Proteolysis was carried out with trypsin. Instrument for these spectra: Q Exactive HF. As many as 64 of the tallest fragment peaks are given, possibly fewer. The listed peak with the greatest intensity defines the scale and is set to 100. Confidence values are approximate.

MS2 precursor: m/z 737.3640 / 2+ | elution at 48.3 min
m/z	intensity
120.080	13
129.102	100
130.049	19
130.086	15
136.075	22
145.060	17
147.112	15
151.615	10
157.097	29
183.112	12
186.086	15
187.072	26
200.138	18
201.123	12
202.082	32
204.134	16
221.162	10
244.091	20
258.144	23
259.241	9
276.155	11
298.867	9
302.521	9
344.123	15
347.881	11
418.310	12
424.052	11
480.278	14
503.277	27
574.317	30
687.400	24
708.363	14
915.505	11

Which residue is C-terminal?
Lysine, symbol K.

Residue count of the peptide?
Number of residues: 15.

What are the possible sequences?
SGGEGGNDILANIEK - confident

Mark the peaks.
y1 +K 147.112
y2 +E 276.155
y4 +NI 503.277
y5 +A 574.317
y6 +L 687.400
y8 +DI 915.505
b2 +SG 145.060
b3 +G 202.082
y1-H2O 129.102
y1-NH3 130.086
y2-H2O 258.144
internal-GGE 244.091

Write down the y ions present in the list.
y1, y2, y4, y5, y6 and y8.

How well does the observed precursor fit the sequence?
A theoretical m/z of 737.3626 puts the error at +1.9 ppm.